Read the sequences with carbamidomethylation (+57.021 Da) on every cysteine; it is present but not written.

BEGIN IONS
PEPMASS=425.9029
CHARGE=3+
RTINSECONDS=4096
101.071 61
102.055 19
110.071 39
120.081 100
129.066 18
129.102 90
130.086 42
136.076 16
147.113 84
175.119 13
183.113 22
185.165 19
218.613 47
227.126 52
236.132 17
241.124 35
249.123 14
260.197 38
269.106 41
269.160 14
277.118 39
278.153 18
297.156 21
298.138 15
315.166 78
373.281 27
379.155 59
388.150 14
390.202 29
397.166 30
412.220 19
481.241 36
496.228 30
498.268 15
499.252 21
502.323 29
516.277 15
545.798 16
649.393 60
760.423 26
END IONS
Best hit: KADPSQFELLK
Assignment confidence: near certain, 99%
Elemental formula: C58H94N14O18
From protein: non-specific serine/threonine protein kinase (NEMVEDRAFT_v1g135493, A7SWM6)
Protein's organism: Nematostella vectensis
Neutral mass: 1274.687 Da
Stretches of unproven order: K1-D3
Ion assignments:
mz,ion
120.081,imm(F)
129.102,y1-H2O
147.113,y1
315.166,b3
101.071,imm(Q)
649.393,y5
130.086,y1-NH3
277.118,internal FE
260.197,y2
481.241,b5-H2O
241.124,b5-H2O^2
502.323,y4
390.202,internal FEL
373.281,y3
760.423,y6-NH3
183.113,b2-NH3
499.252,b5
297.156,b3-H2O
102.055,imm(E)
412.220,b4
298.138,b3-NH3
249.123,internal FE-CO

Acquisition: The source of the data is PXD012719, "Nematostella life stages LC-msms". The sample analysed here came from Nematostella vectensis. The peptides come from proteins digested with trypsin. Spectra were recorded on Q Exactive using HCD fragmentation.